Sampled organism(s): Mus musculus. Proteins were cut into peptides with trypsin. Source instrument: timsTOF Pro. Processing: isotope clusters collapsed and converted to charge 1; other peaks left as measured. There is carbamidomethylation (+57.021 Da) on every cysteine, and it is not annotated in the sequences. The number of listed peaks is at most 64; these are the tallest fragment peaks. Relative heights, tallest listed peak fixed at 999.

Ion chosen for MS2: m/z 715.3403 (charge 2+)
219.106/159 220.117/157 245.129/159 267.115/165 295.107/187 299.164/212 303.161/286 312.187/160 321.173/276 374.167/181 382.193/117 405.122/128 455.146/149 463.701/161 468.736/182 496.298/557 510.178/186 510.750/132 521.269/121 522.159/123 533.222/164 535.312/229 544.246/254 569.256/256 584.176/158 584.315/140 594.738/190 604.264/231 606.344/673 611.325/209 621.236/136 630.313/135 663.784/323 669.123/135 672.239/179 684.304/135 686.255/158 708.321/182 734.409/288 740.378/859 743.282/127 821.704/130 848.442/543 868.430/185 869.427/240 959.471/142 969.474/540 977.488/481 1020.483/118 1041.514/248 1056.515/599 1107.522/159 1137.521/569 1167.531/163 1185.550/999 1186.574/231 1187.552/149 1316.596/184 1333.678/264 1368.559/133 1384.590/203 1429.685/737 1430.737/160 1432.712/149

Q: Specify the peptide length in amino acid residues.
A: Number of residues: 12.

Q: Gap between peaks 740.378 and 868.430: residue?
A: The peaks are 128.052 apart, matching glutamine (Q) with residue mass 128.059.

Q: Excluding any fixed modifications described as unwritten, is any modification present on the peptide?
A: No, there is none to report.

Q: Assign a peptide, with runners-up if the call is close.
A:
1. IMESTQEDALHR | 99%

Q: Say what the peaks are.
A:
- b2, 245.129
- y4, 496.298
- b5-H2O, 544.246
- y5, 611.325
- y6, 740.378
- y7, 868.430
- y8, 969.474
- y9, 1056.515
- y10-H2O, 1167.531
- y10, 1185.550
- y11, 1316.596